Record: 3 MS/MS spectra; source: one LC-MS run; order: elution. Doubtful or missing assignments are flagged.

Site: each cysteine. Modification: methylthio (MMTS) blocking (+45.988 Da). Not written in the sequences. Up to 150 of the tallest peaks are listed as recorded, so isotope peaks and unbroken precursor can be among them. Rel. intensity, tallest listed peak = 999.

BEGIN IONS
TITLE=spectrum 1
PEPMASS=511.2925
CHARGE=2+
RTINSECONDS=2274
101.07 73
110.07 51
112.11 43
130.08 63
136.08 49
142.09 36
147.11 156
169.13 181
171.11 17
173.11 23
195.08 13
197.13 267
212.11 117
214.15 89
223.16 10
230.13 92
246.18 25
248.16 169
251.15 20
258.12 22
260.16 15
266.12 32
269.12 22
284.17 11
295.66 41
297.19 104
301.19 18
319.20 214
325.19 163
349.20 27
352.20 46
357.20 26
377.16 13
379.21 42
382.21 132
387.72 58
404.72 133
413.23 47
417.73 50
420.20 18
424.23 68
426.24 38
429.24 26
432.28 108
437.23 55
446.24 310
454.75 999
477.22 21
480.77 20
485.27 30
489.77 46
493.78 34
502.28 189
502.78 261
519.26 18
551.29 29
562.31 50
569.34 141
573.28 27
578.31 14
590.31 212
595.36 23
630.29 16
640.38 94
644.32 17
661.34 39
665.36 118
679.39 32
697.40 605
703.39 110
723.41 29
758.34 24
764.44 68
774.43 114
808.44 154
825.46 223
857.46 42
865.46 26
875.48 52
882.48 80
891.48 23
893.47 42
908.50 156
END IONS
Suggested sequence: (+26)-IGQGAHIATK - 40% or something else - 60%
Assigned peaks:
- y1 +K, 147.11
- y2 +T, 248.16
- y3 +A, 319.20
- y4 +I, 432.28
- y5 +H, 569.34
- y6 +A, 640.38
- y7 +G, 697.40
- y7²⁺, 349.20
- y8 +Q, 825.46
- y8²⁺, 413.23
- y9 +G, 882.48
- b2 +(+26)-IG, 197.13
- b3 +Q, 325.19
- b4 +G, 382.21
- b6 +AH, 590.31
- b6²⁺, 295.66
- b7 +I, 703.39
- b7²⁺, 352.20
- b8 +A, 774.43
- b8²⁺, 387.72
- b9 +T, 875.48
- y3-H2O, 301.19
- y7-H2O, 679.39
- y8-NH3, 808.44
- y8-NH3²⁺, 404.72
- y9-NH3, 865.46
- b6-NH3, 573.28
- b8-NH3²⁺, 379.21
- b9-H2O, 857.46
- b9-H2O²⁺, 429.24
- a1, 112.11
- a3, 297.19
- a6, 562.31
- precursor-NH3²⁺, 502.78
- HI-CO internal, 223.16
- HI internal, 251.15
- GAH internal, 266.12
- imm. Q, 101.07
- imm. H, 110.07

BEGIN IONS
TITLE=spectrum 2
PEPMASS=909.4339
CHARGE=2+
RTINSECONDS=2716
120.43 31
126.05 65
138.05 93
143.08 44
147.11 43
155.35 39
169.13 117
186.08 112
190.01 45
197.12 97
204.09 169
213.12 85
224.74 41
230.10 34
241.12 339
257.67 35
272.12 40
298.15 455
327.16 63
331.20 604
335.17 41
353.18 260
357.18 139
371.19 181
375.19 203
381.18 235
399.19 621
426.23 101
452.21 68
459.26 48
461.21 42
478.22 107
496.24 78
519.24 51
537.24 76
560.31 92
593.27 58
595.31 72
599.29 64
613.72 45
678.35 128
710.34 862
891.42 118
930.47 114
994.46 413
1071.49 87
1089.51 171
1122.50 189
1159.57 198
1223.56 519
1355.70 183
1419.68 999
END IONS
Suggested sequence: (+26)-VDGTPVTQGM(ox)ETTQPSK - 85% or something else - 15%
Mods: an acetaldehyde adduct on the N-terminus and oxidation on M10
Error: +1.1 ppm
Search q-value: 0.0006
Assigned peaks:
- y1 +K, 147.11
- y3 +PS, 331.20
- y4 +Q, 459.26
- y5 +T, 560.31
- y9, 994.46
- y10 +Q, 1122.50
- y11 +T, 1223.56
- y13 +PV, 1419.68
- y13²⁺, 710.34
- b2 +(+26)-VD, 241.12
- b4 +GT, 399.19
- b5 +P, 496.24
- b6 +V, 595.31
- b4-H2O, 381.18
- b7-H2O, 678.35
- a2, 213.12
- a4, 371.19
- TQP internal, 327.16
- PVTQ internal, 426.23

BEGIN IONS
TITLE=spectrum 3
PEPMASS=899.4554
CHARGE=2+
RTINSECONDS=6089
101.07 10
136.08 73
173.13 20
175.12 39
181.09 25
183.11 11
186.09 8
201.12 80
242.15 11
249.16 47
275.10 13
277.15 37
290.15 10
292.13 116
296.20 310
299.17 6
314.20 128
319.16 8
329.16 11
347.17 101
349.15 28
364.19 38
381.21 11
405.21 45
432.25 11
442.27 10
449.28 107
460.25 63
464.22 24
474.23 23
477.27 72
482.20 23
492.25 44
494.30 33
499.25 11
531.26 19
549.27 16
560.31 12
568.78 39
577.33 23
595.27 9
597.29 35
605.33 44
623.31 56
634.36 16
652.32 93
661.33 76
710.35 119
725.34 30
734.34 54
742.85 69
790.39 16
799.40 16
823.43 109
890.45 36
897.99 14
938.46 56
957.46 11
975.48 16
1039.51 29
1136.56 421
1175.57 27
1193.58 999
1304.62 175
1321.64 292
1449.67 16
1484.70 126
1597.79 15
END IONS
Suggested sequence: none found

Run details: The protease here was trypsin. Spectrometer: LTQ Orbitrap Elite.